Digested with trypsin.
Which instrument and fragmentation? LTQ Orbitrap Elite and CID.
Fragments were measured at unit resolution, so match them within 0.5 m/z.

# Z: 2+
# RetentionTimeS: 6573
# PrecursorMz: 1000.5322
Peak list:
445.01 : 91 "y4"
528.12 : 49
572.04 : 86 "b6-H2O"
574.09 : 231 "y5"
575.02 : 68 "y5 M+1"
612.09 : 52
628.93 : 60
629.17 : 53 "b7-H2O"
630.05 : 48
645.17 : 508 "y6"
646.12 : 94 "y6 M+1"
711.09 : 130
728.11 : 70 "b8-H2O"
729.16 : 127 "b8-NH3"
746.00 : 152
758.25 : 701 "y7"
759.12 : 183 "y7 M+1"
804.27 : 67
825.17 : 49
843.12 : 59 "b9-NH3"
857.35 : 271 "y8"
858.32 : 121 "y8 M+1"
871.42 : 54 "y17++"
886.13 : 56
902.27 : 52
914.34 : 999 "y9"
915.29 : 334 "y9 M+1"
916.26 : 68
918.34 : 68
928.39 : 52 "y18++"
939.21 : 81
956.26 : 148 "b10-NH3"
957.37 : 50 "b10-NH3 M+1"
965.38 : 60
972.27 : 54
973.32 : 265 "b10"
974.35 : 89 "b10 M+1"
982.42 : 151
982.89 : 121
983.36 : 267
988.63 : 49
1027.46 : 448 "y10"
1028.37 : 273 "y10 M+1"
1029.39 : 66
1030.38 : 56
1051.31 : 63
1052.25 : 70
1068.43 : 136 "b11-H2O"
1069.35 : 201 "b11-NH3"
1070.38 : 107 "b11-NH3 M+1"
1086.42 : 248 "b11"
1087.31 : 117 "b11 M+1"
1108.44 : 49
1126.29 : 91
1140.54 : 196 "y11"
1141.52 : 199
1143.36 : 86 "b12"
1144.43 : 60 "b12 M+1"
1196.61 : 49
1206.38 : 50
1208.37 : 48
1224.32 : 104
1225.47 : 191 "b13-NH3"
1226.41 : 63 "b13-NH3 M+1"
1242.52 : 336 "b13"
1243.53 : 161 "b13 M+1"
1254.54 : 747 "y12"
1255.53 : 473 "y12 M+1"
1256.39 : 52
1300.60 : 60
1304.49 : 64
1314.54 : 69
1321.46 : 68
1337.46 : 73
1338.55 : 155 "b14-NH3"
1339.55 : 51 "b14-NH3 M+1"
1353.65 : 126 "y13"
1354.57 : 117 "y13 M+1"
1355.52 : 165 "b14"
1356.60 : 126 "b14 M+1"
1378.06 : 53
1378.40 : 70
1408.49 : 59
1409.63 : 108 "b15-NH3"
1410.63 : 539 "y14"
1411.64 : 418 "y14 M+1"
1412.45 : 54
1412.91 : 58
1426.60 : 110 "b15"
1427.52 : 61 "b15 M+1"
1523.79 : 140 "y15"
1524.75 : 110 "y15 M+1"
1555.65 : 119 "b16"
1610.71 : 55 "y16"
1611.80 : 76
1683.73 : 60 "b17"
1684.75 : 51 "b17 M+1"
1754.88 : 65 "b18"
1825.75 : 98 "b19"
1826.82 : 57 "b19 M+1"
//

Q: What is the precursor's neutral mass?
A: First m/z − 1.00728, then × 2: 1999.050 Da.

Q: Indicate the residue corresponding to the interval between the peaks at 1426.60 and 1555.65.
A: Observed difference: 129.05. Matching residue: glutamate (E). Residue mass: 129.04.

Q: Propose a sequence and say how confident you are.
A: SGNMSLGVNLLGVLAEQAAR - 0.99

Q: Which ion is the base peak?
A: The peak at m/z 914.34 is assigned to y9, which represents the last 9 residues (GVLAEQAAR), charge 1+.

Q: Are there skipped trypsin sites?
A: Missed cleavages: none.